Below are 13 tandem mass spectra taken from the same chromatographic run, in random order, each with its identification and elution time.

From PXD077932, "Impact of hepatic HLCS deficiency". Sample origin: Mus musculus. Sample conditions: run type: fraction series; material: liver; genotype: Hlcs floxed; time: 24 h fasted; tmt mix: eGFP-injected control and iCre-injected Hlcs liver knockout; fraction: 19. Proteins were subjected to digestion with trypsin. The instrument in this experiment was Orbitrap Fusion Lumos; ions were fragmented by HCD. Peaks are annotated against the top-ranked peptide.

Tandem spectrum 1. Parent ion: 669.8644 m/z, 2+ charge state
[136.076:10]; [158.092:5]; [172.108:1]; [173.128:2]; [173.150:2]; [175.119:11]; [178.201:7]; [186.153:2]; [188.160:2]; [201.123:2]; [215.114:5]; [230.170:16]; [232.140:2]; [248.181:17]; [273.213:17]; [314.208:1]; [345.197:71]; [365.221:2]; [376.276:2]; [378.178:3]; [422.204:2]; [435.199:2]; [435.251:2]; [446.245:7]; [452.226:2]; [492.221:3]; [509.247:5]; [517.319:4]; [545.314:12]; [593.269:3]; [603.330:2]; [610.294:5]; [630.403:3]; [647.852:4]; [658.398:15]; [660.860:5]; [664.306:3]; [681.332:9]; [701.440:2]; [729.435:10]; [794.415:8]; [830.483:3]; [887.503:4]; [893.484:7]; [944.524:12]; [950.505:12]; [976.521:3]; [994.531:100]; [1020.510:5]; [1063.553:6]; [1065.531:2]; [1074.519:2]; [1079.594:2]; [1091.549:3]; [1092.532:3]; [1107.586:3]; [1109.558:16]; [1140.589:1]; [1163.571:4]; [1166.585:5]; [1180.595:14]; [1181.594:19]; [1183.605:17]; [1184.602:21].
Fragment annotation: 136.076 is immonium Y, 158.092 is y(1)-NH3, 173.128 is int(TV-CO), 175.119 is y(1), 201.123 is int(TV), 215.114 is y(2)-NH3, 230.170 is intact tag, 232.140 is y(2), 314.208 is int(TVI), 345.197 is b(1), 378.178 is y(3)-NH3, 435.199 is y(4)-NH3, 446.245 is b(2), 452.226 is y(4), 492.221 is y(5)-NH3, 509.247 is y(5), 517.319 is a(3), 545.314 is b(3), 593.269 is y(6)-NH3, 610.294 is y(6), 630.403 is a(4), 658.398 is b(4), 660.860 is precursor-H2O++, 664.306 is y(7)-NH3, 681.332 is y(7), 701.440 is a(5), 729.435 is b(5), 794.415 is y(8), 830.483 is b(6), 887.503 is b(7), 893.484 is y(9), 944.524 is b(8), 976.521 is y(10)-H2O, 994.531 is y(10), 1079.594 is a(9), 1107.586 is b(9)
Shortlist:
  (tmt)-N(deam)TVIATGGYGR: 99%
Eluted at 41.6 min

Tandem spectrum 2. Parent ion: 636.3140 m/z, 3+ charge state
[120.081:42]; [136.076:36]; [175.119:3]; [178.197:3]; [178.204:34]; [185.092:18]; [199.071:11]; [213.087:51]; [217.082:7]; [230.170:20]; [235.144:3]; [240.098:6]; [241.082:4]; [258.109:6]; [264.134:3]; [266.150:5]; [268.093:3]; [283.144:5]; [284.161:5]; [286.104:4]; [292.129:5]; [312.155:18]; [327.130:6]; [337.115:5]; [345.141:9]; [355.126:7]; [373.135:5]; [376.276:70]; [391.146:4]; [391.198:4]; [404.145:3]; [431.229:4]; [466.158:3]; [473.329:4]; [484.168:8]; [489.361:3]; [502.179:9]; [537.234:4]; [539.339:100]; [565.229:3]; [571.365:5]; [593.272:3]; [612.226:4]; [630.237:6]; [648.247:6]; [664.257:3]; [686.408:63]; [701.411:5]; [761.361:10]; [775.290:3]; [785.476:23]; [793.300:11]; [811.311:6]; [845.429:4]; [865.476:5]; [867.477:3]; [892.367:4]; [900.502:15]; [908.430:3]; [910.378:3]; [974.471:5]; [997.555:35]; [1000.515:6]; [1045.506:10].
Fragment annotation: 120.081 is immonium F, 136.076 is immonium Y, 185.092 is int(PD-CO), 199.071 is b(2)-H2O, 213.087 is int(PD), 217.082 is b(2), 230.170 is intact tag, 240.098 is int(EQ-H2O), 258.109 is int(EQ), 264.134 is int(QY-CO), 286.104 is b(3)-H2O, 292.129 is int(QY), 312.155 is int(VPD), 327.130 is int(SEQ-H2O), 345.141 is int(SEQ), 373.135 is b(4)-H2O, 376.276 is y(1), 391.146 is b(4), 391.198 is int(QYV), 502.179 is b(5)-H2O, 539.339 is y(2), 630.237 is b(6)-H2O, 648.247 is b(6), 686.408 is y(3), 785.476 is y(4), 793.300 is b(7)-H2O, 811.311 is b(7), 892.367 is b(8)-H2O, 900.502 is y(5), 910.378 is b(8), 997.555 is y(6)
Shortlist:
  ESSSEQYVPDVFYK(tmt): 99%
Eluted at 62.2 min

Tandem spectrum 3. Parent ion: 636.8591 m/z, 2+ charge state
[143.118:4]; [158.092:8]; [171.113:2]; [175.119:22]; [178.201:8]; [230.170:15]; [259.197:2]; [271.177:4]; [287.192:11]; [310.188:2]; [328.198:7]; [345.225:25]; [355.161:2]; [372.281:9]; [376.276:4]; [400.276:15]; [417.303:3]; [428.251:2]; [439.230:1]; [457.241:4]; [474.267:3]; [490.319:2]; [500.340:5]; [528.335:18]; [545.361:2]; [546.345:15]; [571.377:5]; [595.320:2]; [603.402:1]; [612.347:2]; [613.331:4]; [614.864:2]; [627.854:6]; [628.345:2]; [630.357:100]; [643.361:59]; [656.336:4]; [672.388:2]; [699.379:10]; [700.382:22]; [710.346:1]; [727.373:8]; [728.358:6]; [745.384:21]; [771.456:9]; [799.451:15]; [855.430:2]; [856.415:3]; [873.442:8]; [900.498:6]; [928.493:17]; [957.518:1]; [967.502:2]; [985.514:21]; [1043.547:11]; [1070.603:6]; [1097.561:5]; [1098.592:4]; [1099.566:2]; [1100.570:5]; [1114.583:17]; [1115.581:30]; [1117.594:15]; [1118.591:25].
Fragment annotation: 143.118 is int(GL-CO), 158.092 is y(1)-NH3, 171.113 is int(GL), 175.119 is y(1), 230.170 is intact tag, 259.197 is a(1), 271.177 is y(2)-NH3, 287.192 is b(1), 328.198 is y(3)-NH3, 345.225 is y(3), 372.281 is a(2), 400.276 is b(2), 457.241 is y(4)-NH3, 474.267 is y(4), 500.340 is a(3), 528.335 is b(3), 612.347 is y(6)-H2O, 613.331 is y(6)-NH3, 627.854 is precursor-H2O++, 628.345 is precursor-NH3++, 630.357 is y(6), 643.361 is b(4), 672.388 is a(5), 700.382 is b(5), 727.373 is y(7)-H2O, 728.358 is y(7)-NH3, 745.384 is y(7), 771.456 is a(6), 799.451 is b(6), 855.430 is y(8)-H2O, 856.415 is y(8)-NH3, 873.442 is y(8), 900.498 is a(7), 928.493 is b(7), 957.518 is a(8), 967.502 is b(8)-H2O, 985.514 is b(8), 1070.603 is a(9), 1098.592 is b(9)
Shortlist:
  (tmt)-GLQN(deam)GVEGLR: 99%
Eluted at 46.6 min

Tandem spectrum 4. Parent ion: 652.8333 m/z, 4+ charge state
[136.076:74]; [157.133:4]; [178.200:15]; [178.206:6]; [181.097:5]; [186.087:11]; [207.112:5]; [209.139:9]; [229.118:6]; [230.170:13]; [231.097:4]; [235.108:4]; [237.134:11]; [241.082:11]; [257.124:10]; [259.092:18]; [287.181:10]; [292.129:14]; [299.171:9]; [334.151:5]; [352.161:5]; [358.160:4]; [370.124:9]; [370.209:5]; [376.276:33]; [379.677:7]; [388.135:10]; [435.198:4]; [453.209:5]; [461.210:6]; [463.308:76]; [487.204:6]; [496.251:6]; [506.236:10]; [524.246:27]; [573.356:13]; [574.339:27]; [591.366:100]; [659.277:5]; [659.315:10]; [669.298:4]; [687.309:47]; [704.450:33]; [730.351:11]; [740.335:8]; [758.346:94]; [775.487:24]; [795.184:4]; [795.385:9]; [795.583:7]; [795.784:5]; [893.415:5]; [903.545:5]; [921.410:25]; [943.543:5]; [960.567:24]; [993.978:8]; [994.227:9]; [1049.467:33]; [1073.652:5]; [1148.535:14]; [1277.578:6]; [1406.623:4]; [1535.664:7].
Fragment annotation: 136.076 is immonium Y, 186.087 is int(GQ), 207.112 is int(AY-CO), 209.139 is a(2), 229.118 is int(VE), 230.170 is intact tag, 231.097 is int(EE-CO), 235.108 is int(AY), 237.134 is b(2), 241.082 is int(EE-H2O), 257.124 is int(GQA), 259.092 is int(EE), 287.181 is y(3)-H2O++, 292.129 is int(YQ), 299.171 is int(IGQ), 334.151 is b(3)-H2O, 352.161 is b(3), 358.160 is int(VEE), 370.124 is int(EEE-H2O), 370.209 is int(IGQA), 376.276 is y(1), 379.677 is b(7)++, 388.135 is int(EEE), 435.198 is b(4)-H2O, 453.209 is b(4), 461.210 is b(8)++, 463.308 is y(2), 487.204 is int(VEEE), 496.251 is a(5), 506.236 is b(5)-H2O, 524.246 is b(5), 573.356 is y(3)-H2O, 574.339 is y(3)-NH3, 591.366 is y(3), 659.315 is a(6), 669.298 is b(6)-H2O, 687.309 is b(6), 704.450 is y(4), 730.351 is a(7), 740.335 is b(7)-H2O, 758.346 is b(7), 775.487 is y(5), 893.415 is a(8), 903.545 is y(6), 921.410 is b(8), 943.543 is y(7)-NH3, 960.567 is y(7), 1049.467 is b(9), 1073.652 is y(8), 1148.535 is b(10), 1277.578 is b(11), 1406.623 is b(12), 1535.664 is b(13)
Shortlist:
  HVDTAYAYQVEEEIGQAIQSK(tmt): 99%
Eluted at 70.6 min

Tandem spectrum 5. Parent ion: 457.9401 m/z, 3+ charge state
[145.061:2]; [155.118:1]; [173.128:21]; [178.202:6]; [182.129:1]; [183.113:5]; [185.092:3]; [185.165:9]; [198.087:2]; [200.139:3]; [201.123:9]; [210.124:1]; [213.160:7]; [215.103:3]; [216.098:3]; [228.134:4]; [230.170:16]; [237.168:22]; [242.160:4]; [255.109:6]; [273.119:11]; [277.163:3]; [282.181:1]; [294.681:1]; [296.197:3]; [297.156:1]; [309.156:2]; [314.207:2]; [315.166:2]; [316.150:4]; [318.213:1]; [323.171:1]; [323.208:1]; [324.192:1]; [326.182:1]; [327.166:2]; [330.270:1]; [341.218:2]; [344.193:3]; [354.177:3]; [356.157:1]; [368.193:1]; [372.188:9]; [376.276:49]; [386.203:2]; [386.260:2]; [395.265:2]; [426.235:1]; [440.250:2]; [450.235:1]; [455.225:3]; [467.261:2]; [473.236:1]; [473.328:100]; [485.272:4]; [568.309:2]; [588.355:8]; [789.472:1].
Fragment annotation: 145.061 is b(2), 173.128 is int(VT-CO), 183.113 is int(VT-H2O), 185.165 is int(VL-CO), 198.087 is int(SQ-H2O), 200.139 is int(QV-CO), 201.123 is int(VT), 213.160 is int(VL), 215.103 is int(VD), 216.098 is int(SQ), 228.134 is int(QV), 230.170 is intact tag, 237.168 is y(2)++, 255.109 is b(3)-H2O, 273.119 is b(3), 294.681 is y(3)++, 296.197 is int(LVT-H2O), 297.156 is int(SQV-H2O), 314.207 is int(LVT), 315.166 is int(SQV), 316.150 is int(TVD), 341.218 is int(QVL), 344.193 is a(4), 354.177 is b(4)-H2O, 372.188 is b(4), 376.276 is y(1), 467.261 is b(5)-H2O, 473.328 is y(2), 485.272 is b(5), 588.355 is y(3)
Shortlist:
  GSQVLVTVDPK(tmt): 99%
Eluted at 46.5 min

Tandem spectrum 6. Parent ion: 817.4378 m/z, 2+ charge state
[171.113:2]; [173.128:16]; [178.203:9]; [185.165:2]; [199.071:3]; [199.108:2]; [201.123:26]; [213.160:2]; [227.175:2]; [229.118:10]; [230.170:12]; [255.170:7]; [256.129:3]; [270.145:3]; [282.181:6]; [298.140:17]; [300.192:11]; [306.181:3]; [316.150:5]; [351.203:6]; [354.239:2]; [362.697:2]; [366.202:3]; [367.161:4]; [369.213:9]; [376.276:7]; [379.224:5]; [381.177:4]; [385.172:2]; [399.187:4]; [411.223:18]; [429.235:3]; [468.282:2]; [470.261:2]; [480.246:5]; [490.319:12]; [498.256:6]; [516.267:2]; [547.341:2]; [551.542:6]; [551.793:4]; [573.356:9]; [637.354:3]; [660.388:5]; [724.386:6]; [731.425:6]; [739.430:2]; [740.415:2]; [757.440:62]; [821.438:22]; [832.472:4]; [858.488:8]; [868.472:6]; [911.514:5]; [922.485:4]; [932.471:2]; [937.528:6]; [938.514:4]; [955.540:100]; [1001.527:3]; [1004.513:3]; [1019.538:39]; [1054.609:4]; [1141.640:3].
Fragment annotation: 173.128 is a(2), 201.123 is b(2), 230.170 is intact tag, 282.181 is b(3)-H2O, 298.140 is int(VES-H2O), 300.192 is b(3), 316.150 is int(VES), 376.276 is y(1), 411.223 is b(4)-H2O, 429.235 is b(4), 490.319 is y(2), 498.256 is b(5)-H2O, 516.267 is b(5), 573.356 is y(3)-CH4SO, 637.354 is y(3), 660.388 is y(4)-CH4SO, 724.386 is y(4), 757.440 is y(5)-CH4SO, 821.438 is y(5), 858.488 is y(6)-CH4SO, 922.485 is y(6), 955.540 is y(7)-CH4SO, 1001.527 is y(7)-H2O, 1019.538 is y(7), 1054.609 is y(8)-CH4SO, 1141.640 is y(9)-CH4SO
Shortlist:
  SLVESVPTPSM(ox)NK(tmt): 99%
Eluted at 44.0 min

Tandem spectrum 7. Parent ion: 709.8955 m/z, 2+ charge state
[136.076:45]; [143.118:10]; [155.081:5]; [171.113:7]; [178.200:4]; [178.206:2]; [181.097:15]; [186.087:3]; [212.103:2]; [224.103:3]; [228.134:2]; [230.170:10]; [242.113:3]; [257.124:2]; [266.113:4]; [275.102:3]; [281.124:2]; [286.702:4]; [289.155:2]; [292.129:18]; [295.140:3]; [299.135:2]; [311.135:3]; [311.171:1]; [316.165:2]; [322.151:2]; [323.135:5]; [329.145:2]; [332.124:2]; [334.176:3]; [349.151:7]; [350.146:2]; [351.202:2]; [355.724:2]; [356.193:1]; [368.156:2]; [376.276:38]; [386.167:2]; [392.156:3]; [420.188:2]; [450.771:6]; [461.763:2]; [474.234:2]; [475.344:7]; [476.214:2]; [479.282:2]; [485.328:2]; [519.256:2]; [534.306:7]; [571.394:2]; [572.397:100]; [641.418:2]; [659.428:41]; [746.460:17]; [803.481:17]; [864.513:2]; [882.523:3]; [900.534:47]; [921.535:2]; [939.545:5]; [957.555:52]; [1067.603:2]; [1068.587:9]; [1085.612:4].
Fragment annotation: 136.076 is immonium Y, 143.118 is a(2), 155.081 is int(GP), 171.113 is b(2), 186.087 is int(QG), 212.103 is int(GPG), 224.103 is int(PGS-H2O), 230.170 is intact tag, 242.113 is int(PGS), 292.129 is int(YQ), 299.135 is int(GPGS), 316.165 is b(3)-H2O, 329.145 is int(PGSS), 334.176 is b(3), 349.151 is int(YQG), 376.276 is y(1), 450.771 is y(7)++, 475.344 is y(2), 479.282 is y(8)++, 519.256 is b(5), 534.306 is y(9)-H2O++, 572.397 is y(3), 641.418 is y(4)-H2O, 659.428 is y(4), 746.460 is y(5), 803.481 is y(6), 882.523 is y(7)-H2O, 900.534 is y(7), 939.545 is y(8)-H2O, 957.555 is y(8), 1067.603 is y(9)-H2O, 1068.587 is y(9)-NH3, 1085.612 is y(9)
Shortlist:
  AVYQGPGSSPVK(tmt): 99%
Eluted at 35.4 min

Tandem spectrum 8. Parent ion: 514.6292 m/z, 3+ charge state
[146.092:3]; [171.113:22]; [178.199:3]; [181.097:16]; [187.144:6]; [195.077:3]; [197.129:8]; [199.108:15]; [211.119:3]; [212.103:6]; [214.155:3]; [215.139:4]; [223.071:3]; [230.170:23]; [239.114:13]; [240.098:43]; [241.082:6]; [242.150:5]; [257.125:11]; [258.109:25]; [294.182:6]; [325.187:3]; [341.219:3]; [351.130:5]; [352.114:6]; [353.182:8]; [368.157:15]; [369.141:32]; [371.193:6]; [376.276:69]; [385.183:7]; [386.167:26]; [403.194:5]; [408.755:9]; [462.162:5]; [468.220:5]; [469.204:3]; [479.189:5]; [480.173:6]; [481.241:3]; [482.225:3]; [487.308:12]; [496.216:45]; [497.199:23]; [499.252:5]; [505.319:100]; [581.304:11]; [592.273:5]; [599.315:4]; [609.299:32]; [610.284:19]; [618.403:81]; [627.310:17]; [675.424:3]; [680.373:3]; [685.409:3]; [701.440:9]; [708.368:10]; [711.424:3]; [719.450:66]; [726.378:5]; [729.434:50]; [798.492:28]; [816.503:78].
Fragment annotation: 171.113 is int(PT-CO), 181.097 is int(PT-H2O), 187.144 is int(TL-CO), 197.129 is int(VP), 199.108 is int(PT), 214.155 is int(QL-CO), 215.139 is int(TL), 230.170 is intact tag, 239.114 is b(2)-H2O, 240.098 is b(2)-NH3, 242.150 is int(QL), 257.125 is b(2), 258.109 is int(QE), 341.219 is int(QLV), 353.182 is int(EQL-H2O), 368.157 is b(3)-H2O, 369.141 is b(3)-NH3, 371.193 is int(EQL), 376.276 is y(1), 386.167 is b(3), 408.755 is y(5)++, 487.308 is y(2)-H2O, 496.216 is b(4)-H2O, 497.199 is b(4)-NH3, 499.252 is int(QEQL), 505.319 is y(2), 599.315 is a(5), 609.299 is b(5)-H2O, 610.284 is b(5)-NH3, 618.403 is y(3), 627.310 is b(5), 701.440 is y(4)-H2O, 708.368 is b(6)-H2O, 719.450 is y(4), 726.378 is b(6), 798.492 is y(5)-H2O, 816.503 is y(5)
Shortlist:
  QQEQLVPTLEK(tmt): 98%
Eluted at 54.1 min

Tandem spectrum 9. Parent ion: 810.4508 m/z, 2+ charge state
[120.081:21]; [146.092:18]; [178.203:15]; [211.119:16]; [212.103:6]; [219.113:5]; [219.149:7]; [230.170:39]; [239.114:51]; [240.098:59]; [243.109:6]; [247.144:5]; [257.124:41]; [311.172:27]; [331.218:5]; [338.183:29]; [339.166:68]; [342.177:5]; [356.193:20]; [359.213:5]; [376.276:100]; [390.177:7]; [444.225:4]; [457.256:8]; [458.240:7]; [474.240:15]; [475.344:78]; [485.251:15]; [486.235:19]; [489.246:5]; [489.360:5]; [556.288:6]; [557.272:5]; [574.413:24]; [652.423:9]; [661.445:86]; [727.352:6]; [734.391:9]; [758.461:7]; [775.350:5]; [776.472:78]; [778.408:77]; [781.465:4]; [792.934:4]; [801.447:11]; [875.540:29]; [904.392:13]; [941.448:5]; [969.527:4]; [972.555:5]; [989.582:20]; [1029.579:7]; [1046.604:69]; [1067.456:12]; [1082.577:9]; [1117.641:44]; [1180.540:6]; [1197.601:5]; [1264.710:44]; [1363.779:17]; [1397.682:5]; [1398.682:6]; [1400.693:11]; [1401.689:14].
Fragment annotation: 120.081 is immonium F, 219.113 is int(FA), 219.149 is int(VF-CO), 230.170 is intact tag, 239.114 is b(2)-H2O, 240.098 is b(2)-NH3, 243.109 is int(AGN), 247.144 is int(VF), 257.124 is b(2), 338.183 is b(3)-H2O, 339.166 is b(3)-NH3, 342.177 is int(AGNV), 356.193 is b(3), 376.276 is y(1), 390.177 is int(FAGN), 475.344 is y(2), 485.251 is b(4)-H2O, 486.235 is b(4)-NH3, 556.288 is b(5)-H2O, 557.272 is b(5)-NH3, 574.413 is y(3), 661.445 is y(4), 727.352 is b(7)-H2O, 758.461 is y(5)-H2O, 776.472 is y(5), 801.447 is precursor-H2O++, 875.540 is y(6), 941.448 is b(9)-H2O, 972.555 is y(7)-NH3, 989.582 is y(7), 1029.579 is y(8)-NH3, 1046.604 is y(8), 1117.641 is y(9), 1264.710 is y(10), 1363.779 is y(11)
Shortlist:
  QQVFAGNVDSVVK(tmt): 99%
Eluted at 53.3 min

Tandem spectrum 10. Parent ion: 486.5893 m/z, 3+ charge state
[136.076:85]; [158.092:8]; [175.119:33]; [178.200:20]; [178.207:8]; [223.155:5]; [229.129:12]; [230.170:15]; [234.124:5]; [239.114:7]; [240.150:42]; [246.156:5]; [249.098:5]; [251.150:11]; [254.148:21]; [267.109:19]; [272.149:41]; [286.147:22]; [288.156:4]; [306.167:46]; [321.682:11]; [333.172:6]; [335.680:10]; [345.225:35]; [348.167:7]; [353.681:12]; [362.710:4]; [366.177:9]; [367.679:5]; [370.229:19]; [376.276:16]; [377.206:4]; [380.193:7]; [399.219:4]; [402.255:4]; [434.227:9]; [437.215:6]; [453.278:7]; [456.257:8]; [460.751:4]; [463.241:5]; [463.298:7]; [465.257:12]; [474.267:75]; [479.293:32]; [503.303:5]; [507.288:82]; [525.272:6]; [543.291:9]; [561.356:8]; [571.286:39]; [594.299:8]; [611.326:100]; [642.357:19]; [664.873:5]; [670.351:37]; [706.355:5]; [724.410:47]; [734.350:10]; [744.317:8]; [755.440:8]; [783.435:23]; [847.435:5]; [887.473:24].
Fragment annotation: 136.076 is immonium Y, 158.092 is y(1)-NH3, 175.119 is y(1), 223.155 is int(LH-CO), 229.129 is y(2)-NH3, 230.170 is intact tag, 239.114 is int(HE-CO), 246.156 is y(2), 249.098 is int(HE-H2O), 251.150 is int(LH), 267.109 is int(HE), 286.147 is b(3)++, 306.167 is y(5)++, 345.225 is y(3), 348.167 is int(HEV-H2O), 362.710 is y(6)++, 366.177 is int(HEV), 367.679 is b(4)++, 370.229 is b(2)-CH4SO, 377.206 is b(1), 380.193 is int(LHE), 434.227 is b(2), 437.215 is int(HEVA), 456.257 is y(4)-H2O, 465.257 is precursor-CH4SO+++, 474.267 is y(4), 507.288 is b(3)-CH4SO, 543.291 is a(3), 571.286 is b(3), 594.299 is y(5)-NH3, 611.326 is y(5), 670.351 is b(4)-CH4SO, 706.355 is a(4), 724.410 is y(6), 734.350 is b(4), 783.435 is b(5)-CH4SO, 847.435 is b(5), 887.473 is y(7)
Shortlist:
  (tmt)-M(ox)GHYLHEVAR: 99%
Eluted at 26.5 min

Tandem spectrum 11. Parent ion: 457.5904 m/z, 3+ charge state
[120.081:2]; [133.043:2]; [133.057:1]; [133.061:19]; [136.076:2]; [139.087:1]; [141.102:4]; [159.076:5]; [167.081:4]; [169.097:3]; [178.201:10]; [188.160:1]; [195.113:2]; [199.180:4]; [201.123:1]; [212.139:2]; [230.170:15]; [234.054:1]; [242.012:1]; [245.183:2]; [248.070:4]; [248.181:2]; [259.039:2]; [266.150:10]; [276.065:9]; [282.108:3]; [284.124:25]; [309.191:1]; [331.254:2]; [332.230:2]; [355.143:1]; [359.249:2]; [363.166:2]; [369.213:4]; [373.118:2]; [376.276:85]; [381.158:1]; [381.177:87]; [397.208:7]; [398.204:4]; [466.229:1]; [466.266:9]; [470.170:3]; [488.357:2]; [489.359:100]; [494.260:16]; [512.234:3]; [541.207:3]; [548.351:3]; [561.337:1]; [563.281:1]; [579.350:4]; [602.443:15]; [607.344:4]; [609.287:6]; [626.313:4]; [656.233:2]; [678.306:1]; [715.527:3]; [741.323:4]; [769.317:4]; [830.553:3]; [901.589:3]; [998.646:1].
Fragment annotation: 133.043 is immonium C(cam), 141.102 is int(PA-CO), 169.097 is int(PA), 195.113 is int(PP), 230.170 is intact tag, 245.183 is y(2)++, 248.070 is a(2), 266.150 is int(PPA), 276.065 is b(2), 284.124 is int(PAD), 355.143 is int(C(cam)PP), 359.249 is y(1)-NH3, 373.118 is b(3), 376.276 is y(1), 381.177 is int(PPAD), 397.208 is int(PADL), 470.170 is b(4), 489.359 is y(2), 494.260 is int(PPADL), 541.207 is b(5), 548.351 is y(8)++, 602.443 is y(3), 607.344 is int(PPADLI), 656.233 is b(6), 715.527 is y(4), 741.323 is a(7), 769.317 is b(7), 830.553 is y(5), 901.589 is y(6), 998.646 is y(7)
Shortlist:
  DC(cam)PPADLIIK(tmt): 99%
Eluted at 58.9 min

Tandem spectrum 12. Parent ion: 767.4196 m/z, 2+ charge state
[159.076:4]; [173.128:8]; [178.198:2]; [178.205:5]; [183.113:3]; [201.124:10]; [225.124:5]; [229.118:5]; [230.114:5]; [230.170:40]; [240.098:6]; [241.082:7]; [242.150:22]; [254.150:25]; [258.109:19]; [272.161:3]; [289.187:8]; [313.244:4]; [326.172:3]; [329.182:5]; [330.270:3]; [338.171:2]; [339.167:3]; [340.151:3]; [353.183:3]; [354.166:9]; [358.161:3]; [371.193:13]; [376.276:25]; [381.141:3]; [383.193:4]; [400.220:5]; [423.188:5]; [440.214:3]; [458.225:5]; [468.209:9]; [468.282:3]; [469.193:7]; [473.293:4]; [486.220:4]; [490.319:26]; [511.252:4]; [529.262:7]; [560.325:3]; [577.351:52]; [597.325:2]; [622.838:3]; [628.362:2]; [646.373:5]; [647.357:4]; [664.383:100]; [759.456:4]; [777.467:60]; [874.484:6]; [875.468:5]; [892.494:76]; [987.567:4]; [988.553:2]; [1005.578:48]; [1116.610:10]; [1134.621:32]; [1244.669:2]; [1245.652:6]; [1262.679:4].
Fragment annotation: 159.076 is b(2), 173.128 is int(SL-CO), 183.113 is int(SL-H2O), 201.124 is int(SL), 229.118 is int(LD), 230.114 is int(QE-CO), 230.170 is intact tag, 240.098 is int(QE-H2O), 242.150 is int(LQ), 254.150 is b(3)-H2O, 258.109 is int(QE), 272.161 is b(3), 329.182 is int(SLQ), 340.151 is int(ELD-H2O), 353.183 is int(LQE-H2O), 358.161 is int(ELD), 371.193 is int(LQE), 376.276 is y(1), 383.193 is b(4)-NH3, 400.220 is b(4), 458.225 is int(SLQE), 473.293 is y(2)-NH3, 486.220 is int(QELD), 490.319 is y(2), 511.252 is b(5)-H2O, 529.262 is b(5), 560.325 is y(3)-NH3, 577.351 is y(3), 622.838 is y(9)-H2O++, 646.373 is y(4)-H2O, 647.357 is y(4)-NH3, 664.383 is y(4), 759.456 is y(5)-H2O, 777.467 is y(5), 874.484 is y(6)-H2O, 875.468 is y(6)-NH3, 892.494 is y(6), 987.567 is y(7)-H2O, 988.553 is y(7)-NH3, 1005.578 is y(7), 1116.610 is y(8)-H2O, 1134.621 is y(8), 1244.669 is y(9)-H2O, 1245.652 is y(9)-NH3, 1262.679 is y(9)
Shortlist:
  ASLQELDLSSNK(tmt): 99%
Eluted at 53.6 min

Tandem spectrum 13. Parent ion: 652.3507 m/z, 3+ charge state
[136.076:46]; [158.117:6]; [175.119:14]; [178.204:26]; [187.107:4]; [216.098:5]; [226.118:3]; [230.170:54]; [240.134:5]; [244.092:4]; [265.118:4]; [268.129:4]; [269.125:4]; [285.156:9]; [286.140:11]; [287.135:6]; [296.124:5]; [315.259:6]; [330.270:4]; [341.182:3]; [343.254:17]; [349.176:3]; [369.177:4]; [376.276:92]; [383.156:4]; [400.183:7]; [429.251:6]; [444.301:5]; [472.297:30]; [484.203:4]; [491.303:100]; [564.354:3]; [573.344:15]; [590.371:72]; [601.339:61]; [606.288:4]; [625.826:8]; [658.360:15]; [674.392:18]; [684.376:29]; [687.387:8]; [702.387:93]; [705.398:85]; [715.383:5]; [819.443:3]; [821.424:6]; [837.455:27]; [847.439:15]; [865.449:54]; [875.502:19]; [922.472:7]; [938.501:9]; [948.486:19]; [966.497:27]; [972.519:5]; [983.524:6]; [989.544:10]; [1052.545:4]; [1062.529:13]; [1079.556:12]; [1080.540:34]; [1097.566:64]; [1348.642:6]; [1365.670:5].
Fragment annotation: 136.076 is immonium Y, 216.098 is int(TN), 230.170 is intact tag, 265.118 is int(TY), 285.156 is int(NK(ac)), 286.140 is int(K(ac)D), 315.259 is a(1), 343.254 is b(1), 376.276 is y(1), 400.183 is int(NK(ac)D), 429.251 is y(5)-H2O++, 444.301 is a(2), 472.297 is b(2), 491.303 is y(2), 573.344 is a(3), 590.371 is y(3), 601.339 is b(3), 625.826 is b(8)++, 674.392 is a(4), 684.376 is b(4)-H2O, 687.387 is y(4)-H2O, 702.387 is b(4), 705.398 is y(4), 837.455 is a(5), 847.439 is b(5)-H2O, 865.449 is b(5), 875.502 is y(5), 938.501 is a(6), 948.486 is b(6)-H2O, 966.497 is b(6), 972.519 is y(6)-NH3, 989.544 is y(6), 1052.545 is a(7), 1062.529 is b(7)-H2O, 1080.540 is b(7), 1348.642 is b(9)-NH3, 1365.670 is b(9)
Shortlist:
  (tmt)-LEETYTNK(ac)DVDK(tmt): 90%
Eluted at 53.1 min